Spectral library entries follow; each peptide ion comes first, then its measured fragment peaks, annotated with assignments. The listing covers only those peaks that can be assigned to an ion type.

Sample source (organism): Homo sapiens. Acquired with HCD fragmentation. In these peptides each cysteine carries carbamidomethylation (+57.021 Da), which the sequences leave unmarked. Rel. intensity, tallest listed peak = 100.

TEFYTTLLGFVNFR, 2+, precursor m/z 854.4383
120.081 11 immonium F
136.075 8 immonium Y
175.119 7 y1
203.102 16 a2
231.097 45 b2
265.117 1 internal-YT
277.117 1 internal-EF
283.143 10 internal-FY-CO
305.159 1 y2-NH3
311.138 5 internal-FY
322.186 4 y2
360.153 3 b3-H2O
378.164 27 b3
394.173 6 internal-FYT-H2O
412.186 4 internal-FYT
419.200 3 y3-NH3
436.230 9 y3
513.234 3 a4
523.217 4 b4-H2O
535.296 10 y4
541.227 4 b4
624.265 3 b5-H2O
682.365 17 y5
722.367 4 y6-NH3
725.311 5 b6-H2O
730.388 1 y12-H2O++
739.386 100 y6
838.392 5 b7-H2O
852.469 62 y7
965.554 26 y8
1066.600 34 y9
1167.649 34 y10
1330.715 16 y11
1477.788 8 y12
Estimated probability: 99%

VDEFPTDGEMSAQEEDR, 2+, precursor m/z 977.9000
120.080 2 immonium F
171.111 2 internal-PT-CO
175.119 6 y1
187.107 5 a2
199.106 6 internal-PT
215.102 43 b2
245.075 14 internal-DE
249.123 4 internal-EF-CO
277.115 4 internal-EF
290.145 4 y2
296.120 3 internal-PTD-H2O
314.132 14 internal-PTD
316.147 5 a3
344.144 91 b3
392.143 18 internal-DEF
419.184 3 y3
463.216 18 a4
491.211 18 b4
500.195 6 internal-PTDGE
548.226 6 y4
658.276 3 y5-H2O
676.285 15 y5
723.791 14 y13-H2O++
732.796 96 y13++
747.326 24 y6
806.328 26 y14++
834.356 29 y7
965.394 30 y8
1151.462 37 y10
1266.474 25 y11
1367.541 13 y12
1446.566 6 y13-H2O
1464.586 100 y13
Estimated probability: 99%